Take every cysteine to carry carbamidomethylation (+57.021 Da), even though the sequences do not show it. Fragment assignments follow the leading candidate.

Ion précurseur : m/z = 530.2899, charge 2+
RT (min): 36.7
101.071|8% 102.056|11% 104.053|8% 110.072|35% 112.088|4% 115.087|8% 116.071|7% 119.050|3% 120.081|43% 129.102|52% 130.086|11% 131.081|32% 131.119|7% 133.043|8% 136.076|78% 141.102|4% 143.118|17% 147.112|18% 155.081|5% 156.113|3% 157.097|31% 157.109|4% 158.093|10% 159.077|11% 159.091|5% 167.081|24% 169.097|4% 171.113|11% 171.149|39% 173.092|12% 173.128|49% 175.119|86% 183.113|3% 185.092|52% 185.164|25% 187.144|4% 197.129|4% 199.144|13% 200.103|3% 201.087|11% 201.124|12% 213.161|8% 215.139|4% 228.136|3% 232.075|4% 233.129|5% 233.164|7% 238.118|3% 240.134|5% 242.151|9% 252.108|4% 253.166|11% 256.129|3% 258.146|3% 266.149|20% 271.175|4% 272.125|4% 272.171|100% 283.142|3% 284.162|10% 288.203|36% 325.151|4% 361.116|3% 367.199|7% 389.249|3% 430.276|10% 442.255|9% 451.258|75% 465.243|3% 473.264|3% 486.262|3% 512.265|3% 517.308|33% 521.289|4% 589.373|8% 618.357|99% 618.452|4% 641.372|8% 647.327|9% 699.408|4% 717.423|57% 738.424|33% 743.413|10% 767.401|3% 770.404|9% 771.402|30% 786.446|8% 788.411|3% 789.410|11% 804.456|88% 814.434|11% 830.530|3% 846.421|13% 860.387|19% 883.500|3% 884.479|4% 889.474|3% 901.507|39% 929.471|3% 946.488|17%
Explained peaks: 175.12 y(1) +R | 288.20 y(2) +L | 430.28 y(4) +AA | 517.31 y(5) +S | 618.36 y(6) +T | 717.42 y(7) +V | 804.46 y(8) +S | 901.51 y(9) +P | 451.26 y(9)(2+) | 159.08 b(2) +SA | 256.13 b(3) +P | 157.11 y(1)-H2O | 158.09 y(1)-NH3 | 271.18 y(2)-NH3 | 699.41 y(7)-H2O | 786.45 y(8)-H2O | 883.50 y(9)-H2O | 884.48 y(9)-NH3 | 442.26 y(9)-H2O(2+) | 238.12 b(3)-H2O | 325.15 b(4)-H2O | 131.08 a(2) | 228.14 a(3) | 521.29 precursor-H2O(2+) | 266.15 int PSV-H2O | 284.16 int PSV | 112.09 immonium R-NH3
Candidate peptides:
1) SAPSVTSAALR	0.99
Modifications: none
Molecular formula: C44H78N14O16
Theoretical neutral mass: 1058.5720 Da
Mass error: -6.4 ppm
Source protein: Aflatoxin B1 aldehyde reductase member 2 (AKR7A2, O43488)
Observed mass: 1058.565 Da
Order not fixed by the main ion series: S1-A2

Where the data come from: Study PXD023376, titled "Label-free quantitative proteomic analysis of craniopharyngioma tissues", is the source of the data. The specimen is from Homo sapiens. Conditions of this sample: material: tumor tissue; clinical group: papillary craniopharyngioma. The proteins had been digested by trypsin. Fragmentation: HCD; instrument: Q Exactive Plus.